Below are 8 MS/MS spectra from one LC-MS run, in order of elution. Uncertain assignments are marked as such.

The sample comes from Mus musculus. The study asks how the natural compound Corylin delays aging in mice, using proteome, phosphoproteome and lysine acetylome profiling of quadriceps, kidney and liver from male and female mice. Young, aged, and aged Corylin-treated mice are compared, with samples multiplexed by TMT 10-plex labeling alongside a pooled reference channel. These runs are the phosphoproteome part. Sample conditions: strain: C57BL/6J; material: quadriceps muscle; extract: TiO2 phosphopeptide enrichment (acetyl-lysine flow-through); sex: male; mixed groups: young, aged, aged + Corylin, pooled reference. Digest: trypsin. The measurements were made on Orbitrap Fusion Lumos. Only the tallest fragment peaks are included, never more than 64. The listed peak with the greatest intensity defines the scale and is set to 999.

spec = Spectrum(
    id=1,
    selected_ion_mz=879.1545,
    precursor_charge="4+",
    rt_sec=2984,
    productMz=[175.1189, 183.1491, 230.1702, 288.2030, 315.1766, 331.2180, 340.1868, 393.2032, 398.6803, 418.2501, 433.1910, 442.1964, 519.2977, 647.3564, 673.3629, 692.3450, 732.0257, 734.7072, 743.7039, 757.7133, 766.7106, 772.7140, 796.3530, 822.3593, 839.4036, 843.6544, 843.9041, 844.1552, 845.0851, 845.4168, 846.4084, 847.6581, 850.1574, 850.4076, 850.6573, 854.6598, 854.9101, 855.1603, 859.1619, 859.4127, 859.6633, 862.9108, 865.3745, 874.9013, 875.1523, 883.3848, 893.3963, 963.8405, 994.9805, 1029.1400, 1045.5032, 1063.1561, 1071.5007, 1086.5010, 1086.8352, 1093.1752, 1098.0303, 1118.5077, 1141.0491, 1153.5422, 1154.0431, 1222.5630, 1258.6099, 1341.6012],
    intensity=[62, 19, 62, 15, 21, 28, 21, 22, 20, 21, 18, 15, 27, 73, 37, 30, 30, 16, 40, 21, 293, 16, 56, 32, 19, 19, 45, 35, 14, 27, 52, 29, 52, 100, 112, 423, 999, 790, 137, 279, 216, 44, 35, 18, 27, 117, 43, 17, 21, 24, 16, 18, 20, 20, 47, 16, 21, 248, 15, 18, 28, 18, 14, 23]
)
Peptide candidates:
- (tmt)-TSTQC(mmts)SPLESTGTRPPRPGS(ph)PQAC(mmts)PNSSLR (99%)
Chemical formula: C136[13C]4H235N43[15N]O51PS4
Error: +0.5 ppm
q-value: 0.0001
From protein: Proline rich basic protein 1 (Prob1, A0A087WR45)
Neutral mass: 3512.589 Da
Assigned peaks: 175.1189 [y1] | 230.1702 [cleaved tag] | 288.2030 [y2] | 315.1766 [int. GTR] | 331.2180 [b1] | 340.1868 [int. PLE] | 418.2501 [b2] | 519.2977 [b3] | 647.3564 [b4] | 673.3629 [y6] | 692.3450 [b17^3+] | 743.7039 [b19^3+] | 796.3530 [b5] | 822.3593 [y7] | 846.4084 [y16-H3PO4^2+] | 854.6598 [precursor-H3PO4^4+] | 854.9101 [precursor-H3PO4^4+ iso1] | 855.1603 [precursor-H3PO4^4+ iso2] | 862.9108 [b14^2+] | 865.3745 [b6-H2O] | 874.9013 [precursor-NH3^4+] | 875.1523 [precursor-NH3^4+ iso1] | 883.3848 [b6] | 893.3963 [y8] | 1118.5077 [y10] | 1222.5630 [b9] | 1341.6012 [y13-H3PO4]

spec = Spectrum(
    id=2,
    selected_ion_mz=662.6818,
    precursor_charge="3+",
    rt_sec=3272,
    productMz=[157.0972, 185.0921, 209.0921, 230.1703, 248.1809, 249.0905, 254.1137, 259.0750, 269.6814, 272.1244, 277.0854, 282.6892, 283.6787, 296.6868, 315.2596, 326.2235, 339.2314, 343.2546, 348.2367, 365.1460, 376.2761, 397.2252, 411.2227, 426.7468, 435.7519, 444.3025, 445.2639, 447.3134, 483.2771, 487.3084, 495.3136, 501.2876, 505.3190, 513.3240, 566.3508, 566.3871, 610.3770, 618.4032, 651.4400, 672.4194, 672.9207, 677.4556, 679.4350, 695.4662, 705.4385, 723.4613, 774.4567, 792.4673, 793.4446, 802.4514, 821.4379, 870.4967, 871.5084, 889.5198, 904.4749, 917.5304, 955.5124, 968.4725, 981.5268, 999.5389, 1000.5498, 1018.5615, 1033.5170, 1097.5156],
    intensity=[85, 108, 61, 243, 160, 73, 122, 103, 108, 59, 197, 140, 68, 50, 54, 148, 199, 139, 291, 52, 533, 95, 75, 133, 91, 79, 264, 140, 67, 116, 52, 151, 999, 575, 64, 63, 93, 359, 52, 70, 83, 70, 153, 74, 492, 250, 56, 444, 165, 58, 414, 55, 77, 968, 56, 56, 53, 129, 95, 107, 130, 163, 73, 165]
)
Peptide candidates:
- (tmt)-ITS(ph)PLM(ox)EPSSIEK(tmt) (99%)
Chemical formula: C78[13C]8H147N16[15N]2O30PS
Error: +1.9 ppm
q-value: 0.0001
From protein: Proteasome subunit alpha type-5 (Psma5, Q9Z2U1)
Neutral mass: 1985.024 Da
Assigned peaks: 157.0972 [int. PS-CO] | 185.0921 [int. PS] | 230.1703 [cleaved tag] | 249.0905 [int. M(ox)E-CO] | 254.1137 [int. PSS-H2O] | 259.0750 [int. M(ox)E-H2O] | 272.1244 [int. PSS] | 277.0854 [int. M(ox)E] | 315.2596 [a1] | 343.2546 [b1] | 376.2761 [y1] | 444.3025 [b2] | 445.2639 [y6^2+] | 487.3084 [y2-H2O] | 505.3190 [y2] | 513.3240 [b3-H3PO4] | 610.3770 [b4-H3PO4] | 618.4032 [y3] | 705.4385 [y4] | 723.4613 [b5-H3PO4] | 774.4567 [y5-H2O] | 792.4673 [y5] | 793.4446 [a5] | 821.4379 [b5] | 870.4967 [b6-H3PO4] | 871.5084 [y6-H2O] | 889.5198 [y6] | 904.4749 [b6-CH4SO] | 968.4725 [b6] | 999.5389 [b7-H3PO4] | 1000.5498 [y7-H2O] | 1018.5615 [y7] | 1033.5170 [b7-CH4SO] | 1097.5156 [b7]

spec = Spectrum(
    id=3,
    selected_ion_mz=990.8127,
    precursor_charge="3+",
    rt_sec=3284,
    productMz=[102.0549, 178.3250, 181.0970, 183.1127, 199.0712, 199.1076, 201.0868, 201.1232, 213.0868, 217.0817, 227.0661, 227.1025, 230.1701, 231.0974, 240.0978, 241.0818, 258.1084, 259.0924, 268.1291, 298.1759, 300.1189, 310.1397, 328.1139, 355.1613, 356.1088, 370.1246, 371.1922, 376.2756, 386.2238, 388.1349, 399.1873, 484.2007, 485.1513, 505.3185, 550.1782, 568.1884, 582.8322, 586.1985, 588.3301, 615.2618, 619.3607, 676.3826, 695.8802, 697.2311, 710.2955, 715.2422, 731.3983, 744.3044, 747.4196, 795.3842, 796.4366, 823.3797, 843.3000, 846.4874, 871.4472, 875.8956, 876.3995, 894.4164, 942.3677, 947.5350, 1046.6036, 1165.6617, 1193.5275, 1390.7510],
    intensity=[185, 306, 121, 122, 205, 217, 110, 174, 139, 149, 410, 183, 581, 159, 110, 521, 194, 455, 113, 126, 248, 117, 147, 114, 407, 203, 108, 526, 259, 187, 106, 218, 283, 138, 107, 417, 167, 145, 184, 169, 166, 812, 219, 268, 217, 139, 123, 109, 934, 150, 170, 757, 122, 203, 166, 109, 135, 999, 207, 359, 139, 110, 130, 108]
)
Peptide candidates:
- (tmt)-SS(ph)PEIAPSDVTDESEAVTVAGNEK(tmt) (85%)
- (tmt)-S(ph)SPEIAPSDVTDESEAVTVAGNEK(tmt) (10%)
Chemical formula: C116[13C]8H203N28[15N]2O51P
Error: +0.1 ppm
From protein: Epidermal growth factor receptor substrate 15 (Eps15, P42567)
Neutral mass: 2969.416 Da
Assigned peaks for the leading candidate: 102.0549 [imm(E)] | 230.1701 [cleaved tag] | 300.1189 [int. PSD] | 376.2756 [y1] | 386.2238 [b2-H3PO4] | 399.1873 [int. PSDV] | 484.2007 [b2] | 505.3185 [y2] | 615.2618 [int. PSDVTD] | 619.3607 [y3] | 676.3826 [y4] | 710.2955 [b4] | 747.4196 [y5] | 795.3842 [a5] | 796.4366 [b6-H3PO4] | 823.3797 [b5] | 846.4874 [y6] | 876.3995 [b6-H2O] | 894.4164 [b6] | 947.5350 [y7] | 1046.6036 [y8] | 1193.5275 [b9]

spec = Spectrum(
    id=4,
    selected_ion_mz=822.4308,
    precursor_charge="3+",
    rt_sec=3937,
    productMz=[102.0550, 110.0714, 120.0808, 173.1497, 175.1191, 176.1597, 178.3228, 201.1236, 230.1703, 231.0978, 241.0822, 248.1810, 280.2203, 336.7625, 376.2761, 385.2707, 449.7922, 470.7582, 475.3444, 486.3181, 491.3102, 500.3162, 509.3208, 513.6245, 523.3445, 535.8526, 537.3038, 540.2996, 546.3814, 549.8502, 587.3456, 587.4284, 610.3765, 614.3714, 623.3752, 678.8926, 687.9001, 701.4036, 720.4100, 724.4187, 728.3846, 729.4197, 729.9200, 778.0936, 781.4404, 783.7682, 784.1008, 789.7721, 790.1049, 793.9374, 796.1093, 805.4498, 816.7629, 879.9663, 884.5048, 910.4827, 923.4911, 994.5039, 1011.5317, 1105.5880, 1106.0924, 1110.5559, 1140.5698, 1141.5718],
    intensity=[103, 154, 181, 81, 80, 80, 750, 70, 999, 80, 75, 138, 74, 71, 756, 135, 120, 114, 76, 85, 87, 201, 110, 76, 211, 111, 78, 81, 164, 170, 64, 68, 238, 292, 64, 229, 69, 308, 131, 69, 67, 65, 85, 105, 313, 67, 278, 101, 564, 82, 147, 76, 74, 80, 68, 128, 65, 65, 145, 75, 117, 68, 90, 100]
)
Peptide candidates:
- (tmt)-K(tmt)LS(ph)ETVEETEGNSFK(tmt) (98%)
Chemical formula: C96[13C]12H177N21[15N]3O38P
Error: -0.0 ppm
From protein: Titin (Ttn, A2ASS6)
Neutral mass: 2464.271 Da
Assigned peaks: 102.0550 [imm(E)] | 120.0808 [imm(F)] | 230.1703 [cleaved tag] | 376.2761 [y1] | 385.2707 [b3-H3PO4^2+] | 449.7922 [b4-H3PO4^2+] | 500.3162 [b5-H3PO4^2+] | 523.3445 [y2] | 540.2996 [b5-H2O^2+] | 549.8502 [b6-H3PO4^2+] | 587.4284 [b1] | 610.3765 [y3] | 614.3714 [b7-H3PO4^2+] | 678.8926 [b8-H3PO4^2+] | 724.4187 [y4] | 729.4197 [b9-H3PO4^2+] | 729.9200 [b9-H3PO4^2+ iso1] | 781.4404 [y5] | 789.7721 [precursor-H3PO4^3+] | 793.9374 [b10-H3PO4^2+] | 816.7629 [precursor-NH3^3+] | 910.4827 [y6] | 994.5039 [y7-NH3] | 1011.5317 [y7] | 1140.5698 [y8] | 1141.5718 [y8 iso1]

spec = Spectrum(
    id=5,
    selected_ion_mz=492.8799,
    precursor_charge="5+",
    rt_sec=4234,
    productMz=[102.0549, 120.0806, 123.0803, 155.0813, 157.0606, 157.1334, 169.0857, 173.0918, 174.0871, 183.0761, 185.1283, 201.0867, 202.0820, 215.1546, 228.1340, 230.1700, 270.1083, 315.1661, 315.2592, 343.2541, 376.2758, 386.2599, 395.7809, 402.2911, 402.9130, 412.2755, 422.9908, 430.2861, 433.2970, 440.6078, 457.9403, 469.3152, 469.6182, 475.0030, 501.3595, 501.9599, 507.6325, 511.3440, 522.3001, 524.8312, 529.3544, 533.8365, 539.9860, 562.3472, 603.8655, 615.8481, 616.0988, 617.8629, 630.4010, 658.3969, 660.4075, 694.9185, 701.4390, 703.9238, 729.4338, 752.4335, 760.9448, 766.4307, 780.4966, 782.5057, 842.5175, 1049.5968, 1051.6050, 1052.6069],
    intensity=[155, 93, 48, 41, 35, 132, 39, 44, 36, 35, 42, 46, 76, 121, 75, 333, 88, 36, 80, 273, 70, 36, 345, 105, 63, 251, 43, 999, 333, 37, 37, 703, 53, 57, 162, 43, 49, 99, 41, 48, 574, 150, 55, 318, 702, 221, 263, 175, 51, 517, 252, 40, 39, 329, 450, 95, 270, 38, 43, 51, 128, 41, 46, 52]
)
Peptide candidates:
- (tmt)-LSVEALNSLT(ph)GEFK(tmt)GK(tmt) (98%)
Chemical formula: C99[13C]12H186N22[15N]3O34P
Error: -0.6 ppm
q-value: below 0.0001
From protein: Creatine kinase M-type (Ckm, P07310)
Neutral mass: 2459.363 Da
Assigned peaks: 102.0549 [imm(E)] | 120.0806 [imm(F)] | 157.1334 [int. AL-CO] | 173.0918 [int. EA-CO] | 174.0871 [int. NS-CO] | 183.0761 [int. EA-H2O] | 185.1283 [int. AL] | 201.0867 [int. EA] | 202.0820 [int. NS] | 228.1340 [int. LN] | 230.1700 [cleaved tag] | 315.1661 [int. LNS] | 315.2592 [a1] | 343.2541 [b1] | 376.2758 [y1] | 395.7809 [y3^2+] | 402.2911 [a2] | 412.2755 [b2-H2O] | 430.2861 [b2] | 433.2970 [y2] | 469.3152 [y4^2+] | 501.3595 [a3] | 511.3440 [b3-H2O] | 524.8312 [y5-H2O^2+] | 529.3544 [b3] | 533.8365 [y5^2+] | 562.3472 [y6^2+] | 603.8655 [y7-H3PO4^2+] | 615.8481 [precursor^4+] | 616.0988 [precursor^4+ iso1] | 630.4010 [a4] | 658.3969 [b4] | 660.4075 [y8-H3PO4^2+] | 701.4390 [a5] | 703.9238 [y9-H3PO4^2+] | 729.4338 [b5] | 760.9448 [y10-H3PO4^2+] | 842.5175 [b6]

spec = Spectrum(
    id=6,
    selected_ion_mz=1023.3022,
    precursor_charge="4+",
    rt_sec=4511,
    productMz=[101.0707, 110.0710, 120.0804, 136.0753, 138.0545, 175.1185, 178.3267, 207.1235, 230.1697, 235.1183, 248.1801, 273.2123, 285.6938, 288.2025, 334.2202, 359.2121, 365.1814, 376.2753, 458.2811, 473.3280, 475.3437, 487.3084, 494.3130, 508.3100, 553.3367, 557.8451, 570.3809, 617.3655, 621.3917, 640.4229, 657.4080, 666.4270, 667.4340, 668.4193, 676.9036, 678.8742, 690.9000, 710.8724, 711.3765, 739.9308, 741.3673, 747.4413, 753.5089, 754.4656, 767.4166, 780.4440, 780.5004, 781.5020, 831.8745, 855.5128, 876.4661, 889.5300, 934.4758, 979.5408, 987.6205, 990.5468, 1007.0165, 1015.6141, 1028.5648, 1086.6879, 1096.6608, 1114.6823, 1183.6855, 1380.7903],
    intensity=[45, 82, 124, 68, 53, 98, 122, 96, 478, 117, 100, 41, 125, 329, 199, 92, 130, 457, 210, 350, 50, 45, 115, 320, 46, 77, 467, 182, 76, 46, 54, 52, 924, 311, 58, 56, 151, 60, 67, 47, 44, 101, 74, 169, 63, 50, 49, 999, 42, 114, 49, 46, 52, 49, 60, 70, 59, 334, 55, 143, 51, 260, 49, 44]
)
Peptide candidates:
- (tmt)-EVPLLPHVPPTS(ph)PPK(tmt)S(ph)PVSDTLSGALTSPPPK(tmt) (60%)
- (tmt)-EVPLLPHVPPTS(ph)PPK(tmt)SPVS(ph)DTLSGALTSPPPK(tmt) (10%)
- (tmt)-EVPLLPHVPPT(ph)SPPK(tmt)S(ph)PVSDTLSGALTSPPPK(tmt) (5%)
- (tmt)-EVPLLPHVPPTS(ph)PPK(tmt)SPVSDT(ph)LSGALTSPPPK(tmt) (5%)
- something unlisted (20%)
From protein: Nascent polypeptide-associated complex subunit alpha, muscle-specific form (Naca, P70670)
Neutral mass: 4089.180 Da
Assigned peaks for the leading candidate: 110.0710 [imm(H)] | 207.1235 [int. PH-CO] | 230.1697 [cleaved tag] | 235.1183 [int. PH] | 285.6938 [y3^2+] | 334.2202 [y4^2+] | 359.2121 [b1] | 376.2753 [y1] | 458.2811 [b2] | 473.3280 [y2] | 508.3100 [b7^2+] | 557.8451 [b8^2+] | 570.3809 [y3] | 640.4229 [a4] | 657.4080 [int. PLLPHV] | 667.4340 [y4] | 668.4193 [b4] | 690.9000 [y12-NH3^2+] | 739.9308 [b12-H3PO4^2+] | 753.5089 [a5] | 754.4656 [y5] | 781.5020 [b5] | 855.5128 [y6] | 987.6205 [a7] | 1015.6141 [b7] | 1086.6879 [a8] | 1096.6608 [y9] | 1114.6823 [b8] | 1183.6855 [y10] | 1380.7903 [y12-NH3]

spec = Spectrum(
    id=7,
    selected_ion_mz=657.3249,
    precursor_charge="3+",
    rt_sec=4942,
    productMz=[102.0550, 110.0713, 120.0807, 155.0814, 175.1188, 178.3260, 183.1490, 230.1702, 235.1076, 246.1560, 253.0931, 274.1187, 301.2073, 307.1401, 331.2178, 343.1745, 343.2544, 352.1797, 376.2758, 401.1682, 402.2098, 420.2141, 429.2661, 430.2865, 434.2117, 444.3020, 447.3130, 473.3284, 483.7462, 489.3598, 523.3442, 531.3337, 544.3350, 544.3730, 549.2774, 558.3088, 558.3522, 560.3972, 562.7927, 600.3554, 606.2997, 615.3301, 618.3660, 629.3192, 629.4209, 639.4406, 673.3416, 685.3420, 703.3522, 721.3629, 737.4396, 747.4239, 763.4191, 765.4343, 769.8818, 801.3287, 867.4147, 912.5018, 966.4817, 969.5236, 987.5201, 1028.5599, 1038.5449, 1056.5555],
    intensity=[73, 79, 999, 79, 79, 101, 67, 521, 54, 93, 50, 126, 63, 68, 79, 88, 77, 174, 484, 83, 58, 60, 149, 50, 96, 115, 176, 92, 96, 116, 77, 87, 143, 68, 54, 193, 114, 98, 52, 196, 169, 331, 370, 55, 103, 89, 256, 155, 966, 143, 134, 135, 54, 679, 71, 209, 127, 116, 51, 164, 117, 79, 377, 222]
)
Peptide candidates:
- (tmt)-TLSSFFGSLPGFSS(ph)AR (60%)
- (tmt)-TLSSFFGSLPGFS(ph)SAR (40%)
From protein: Perilipin-4 (Plin4, O88492)
Neutral mass: 1968.953 Da
Assigned peaks for the leading candidate: 120.0807 [imm(F)] | 155.0814 [int. PG] | 175.1188 [y1] | 230.1702 [cleaved tag] | 235.1076 [int. SF] | 246.1560 [y2] | 331.2178 [b1] | 352.1797 [y7-H3PO4^2+] | 401.1682 [y7^2+] | 402.2098 [y4-H3PO4] | 444.3020 [b2] | 531.3337 [b3] | 549.2774 [y5-H3PO4] | 600.3554 [b4-H2O] | 606.2997 [y6-H3PO4] | 618.3660 [b4] | 703.3522 [y7-H3PO4] | 737.4396 [a5] | 747.4239 [b5-H2O] | 765.4343 [b5] | 801.3287 [y7] | 912.5018 [b6] | 969.5236 [b7] | 1028.5599 [a8] | 1038.5449 [b8-H2O] | 1056.5555 [b8]

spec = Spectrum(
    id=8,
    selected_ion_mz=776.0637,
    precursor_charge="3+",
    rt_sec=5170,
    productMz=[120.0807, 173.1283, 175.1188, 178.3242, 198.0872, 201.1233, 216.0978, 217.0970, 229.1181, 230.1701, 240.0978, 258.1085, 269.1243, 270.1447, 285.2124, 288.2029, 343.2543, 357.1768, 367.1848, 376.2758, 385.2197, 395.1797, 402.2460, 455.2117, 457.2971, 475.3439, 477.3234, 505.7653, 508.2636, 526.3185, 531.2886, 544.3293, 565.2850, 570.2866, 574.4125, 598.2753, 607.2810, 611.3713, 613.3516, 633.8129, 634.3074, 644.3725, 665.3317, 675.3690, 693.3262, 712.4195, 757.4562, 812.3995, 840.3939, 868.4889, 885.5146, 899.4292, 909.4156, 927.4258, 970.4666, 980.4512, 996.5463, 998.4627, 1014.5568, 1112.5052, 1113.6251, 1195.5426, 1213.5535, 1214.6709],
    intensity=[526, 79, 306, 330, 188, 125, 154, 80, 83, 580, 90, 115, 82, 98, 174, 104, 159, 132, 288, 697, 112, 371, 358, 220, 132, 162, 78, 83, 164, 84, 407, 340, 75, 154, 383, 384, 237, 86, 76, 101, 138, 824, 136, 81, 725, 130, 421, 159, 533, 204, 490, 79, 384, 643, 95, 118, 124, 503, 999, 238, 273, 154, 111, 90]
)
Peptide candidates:
- (tmt)-INSC(mmts)FSANTVEQIIENLR (99%)
Chemical formula: C96[13C]4H165N26[15N]O32S2
Error: +1.4 ppm
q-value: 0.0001
From protein: 3-hydroxyisobutyryl-CoA hydrolase, mitochondrial (Hibch, Q8QZS1)
Neutral mass: 2325.169 Da
Assigned peaks: 120.0807 [imm(F)] | 173.1283 [int. TV-CO] | 175.1188 [y1] | 198.0872 [int. NT-H2O] | 201.1233 [int. TV] | 216.0978 [int. NT] | 229.1181 [int. VE] | 230.1701 [cleaved tag] | 240.0978 [int. EQ-H2O] | 258.1085 [int. EQ] | 288.2029 [y2] | 343.2543 [b1] | 357.1768 [int. VEQ] | 385.2197 [y3-NH3] | 402.2460 [y3] | 457.2971 [b2] | 526.3185 [b3-H2O] | 531.2886 [y4] | 544.3293 [b3] | 644.3725 [y5] | 665.3317 [a4] | 693.3262 [b4] | 757.4562 [y6] | 812.3995 [a5] | 840.3939 [b5] | 868.4889 [y7-NH3] | 885.5146 [y7] | 899.4292 [a6] | 909.4156 [b6-H2O] | 927.4258 [b6] | 970.4666 [a7] | 980.4512 [b7-H2O] | 996.5463 [y8-H2O] | 998.4627 [b7] | 1014.5568 [y8] | 1112.5052 [b8] | 1113.6251 [y9] | 1195.5426 [b9-H2O] | 1213.5535 [b9] | 1214.6709 [y10]